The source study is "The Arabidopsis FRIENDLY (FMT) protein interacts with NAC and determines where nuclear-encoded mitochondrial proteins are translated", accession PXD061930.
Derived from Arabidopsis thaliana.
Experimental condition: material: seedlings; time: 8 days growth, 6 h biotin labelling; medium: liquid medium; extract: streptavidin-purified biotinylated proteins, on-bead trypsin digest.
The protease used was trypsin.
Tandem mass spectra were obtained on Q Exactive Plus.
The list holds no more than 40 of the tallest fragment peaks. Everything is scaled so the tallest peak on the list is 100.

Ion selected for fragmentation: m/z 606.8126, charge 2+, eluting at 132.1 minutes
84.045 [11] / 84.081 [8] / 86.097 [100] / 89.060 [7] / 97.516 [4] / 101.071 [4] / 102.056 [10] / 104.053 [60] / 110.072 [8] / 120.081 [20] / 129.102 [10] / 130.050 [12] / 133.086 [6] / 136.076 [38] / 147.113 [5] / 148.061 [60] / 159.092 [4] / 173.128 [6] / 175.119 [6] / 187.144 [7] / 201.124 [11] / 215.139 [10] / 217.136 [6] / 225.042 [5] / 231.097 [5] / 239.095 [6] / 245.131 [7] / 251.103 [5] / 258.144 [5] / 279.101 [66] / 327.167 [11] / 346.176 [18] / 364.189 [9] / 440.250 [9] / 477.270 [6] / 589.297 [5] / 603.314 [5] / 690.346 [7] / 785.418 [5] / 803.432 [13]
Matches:
1. LSYLSGVTIME (99%)
PTMs: none; Formula: C54H89N11O18S; Monoisotopic mass: 1211.6108 Da; Error: -0.1 ppm; Bond coverage: 5 of 10; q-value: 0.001; Neutral mass: 1211.611 Da
Fragment annotation: 84.045 is imm(E-18), 86.097 is imm(L/I), 102.056 is imm(E), 104.053 is imm(M), 130.050 is y1-18, 136.076 is imm(Y), 148.061 is y1, 173.128 is a2, 187.144 is TI-28 internal, 201.124 is b2, 215.139 is TI internal, 217.136 is IM-28 internal, 245.131 is IM internal, 251.103 is SY internal, 258.144 is LSG internal, 279.101 is y2, 346.176 is b3-18, 364.189 is b3, 477.270 is b4, 603.314 is b6-18, 803.432 is b8-18